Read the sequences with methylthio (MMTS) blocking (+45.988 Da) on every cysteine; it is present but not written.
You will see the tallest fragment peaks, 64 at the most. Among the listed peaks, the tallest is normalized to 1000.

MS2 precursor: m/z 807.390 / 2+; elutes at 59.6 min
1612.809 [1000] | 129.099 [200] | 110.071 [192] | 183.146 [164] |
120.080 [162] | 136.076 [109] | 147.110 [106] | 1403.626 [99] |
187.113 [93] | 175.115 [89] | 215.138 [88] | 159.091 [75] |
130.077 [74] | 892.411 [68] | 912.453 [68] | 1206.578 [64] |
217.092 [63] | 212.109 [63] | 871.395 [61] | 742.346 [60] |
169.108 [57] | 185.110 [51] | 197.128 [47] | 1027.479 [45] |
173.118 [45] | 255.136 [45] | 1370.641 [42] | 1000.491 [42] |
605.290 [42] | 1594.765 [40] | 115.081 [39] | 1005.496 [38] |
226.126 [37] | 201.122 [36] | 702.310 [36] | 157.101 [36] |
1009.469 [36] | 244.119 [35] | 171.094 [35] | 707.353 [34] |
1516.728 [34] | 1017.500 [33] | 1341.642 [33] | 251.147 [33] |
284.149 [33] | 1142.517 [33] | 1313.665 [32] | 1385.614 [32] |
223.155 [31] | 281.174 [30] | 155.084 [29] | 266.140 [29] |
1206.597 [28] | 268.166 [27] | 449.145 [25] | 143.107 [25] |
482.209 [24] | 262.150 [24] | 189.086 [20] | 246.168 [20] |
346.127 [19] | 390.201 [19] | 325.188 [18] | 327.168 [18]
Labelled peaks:
- y1 +K, 147.110
- y3 +NE, 390.201
- y5 +SQ, 605.290
- y6 +H, 742.346
- y8 +GL, 912.453
- y9 +D, 1027.479
- y10 +D, 1142.517
- y13 +GGF, 1403.626
- y14 +I, 1516.728
- b3 +PIG, 268.166
- b4 +G, 325.188
- b7 +FDD, 702.310
- b10 +GLH, 1009.469
- y13-H2O, 1385.614
- b12-H2O, 1206.578
- a2, 183.146
- imm H, 110.071
- imm F, 120.080
Suggested sequence: PIGGFDDGLHSQNEK (confidence 0.90)
Calculated monoisotopic mass: 1612.7481 Da
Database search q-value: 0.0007
Neutral mass: 1612.765 Da
Peptide ends: one end was not made by the enzyme
Order not shown by the fragments: G8-L9, S11-Q12, N13-E14

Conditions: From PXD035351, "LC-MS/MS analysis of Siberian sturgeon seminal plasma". Derived from Acipenser baerii. Experimental condition: material: seminal plasma; treatment: LH-RH injection. Protease used: trypsin. Recorded on Orbitrap Exploris 480.